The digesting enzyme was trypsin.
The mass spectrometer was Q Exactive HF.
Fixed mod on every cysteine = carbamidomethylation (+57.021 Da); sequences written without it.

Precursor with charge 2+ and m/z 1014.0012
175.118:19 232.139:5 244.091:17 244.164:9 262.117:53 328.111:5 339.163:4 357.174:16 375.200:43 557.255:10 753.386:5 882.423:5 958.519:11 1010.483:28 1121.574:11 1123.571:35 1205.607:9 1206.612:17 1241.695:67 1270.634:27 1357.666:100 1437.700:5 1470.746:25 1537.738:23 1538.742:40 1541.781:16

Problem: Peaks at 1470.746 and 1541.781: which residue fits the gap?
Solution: The observed gap, 71.035, agrees with the residue mass of alanine (A), 71.037.

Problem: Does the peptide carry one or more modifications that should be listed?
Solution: None.

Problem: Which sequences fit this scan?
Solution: {"ENLEAISFLQEATATAYR": "90%"}

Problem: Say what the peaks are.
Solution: 175.12 y1, 244.09 b2, 339.16 b3-H2O, 357.17 b3, 557.26 b5, 753.39 y7, 882.42 y8, 1010.48 y9, 1123.57 y10, 1270.63 y11, 1357.67 y12, 1470.75 y13, 1541.78 y14

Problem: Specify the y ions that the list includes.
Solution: y1, y7, y8, y9, y10, y11, y12, y13 and y14.

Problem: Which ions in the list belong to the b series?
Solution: b2, b3 and b5.

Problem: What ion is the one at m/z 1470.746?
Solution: m/z 1470.746 corresponds to y13, i.e. the last 13 residues (ISFLQEATATAYR), charge 1+.

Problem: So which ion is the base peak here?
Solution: The identity of the m/z 1357.666 peak is y12: the last 12 residues (SFLQEATATAYR), charge 1+.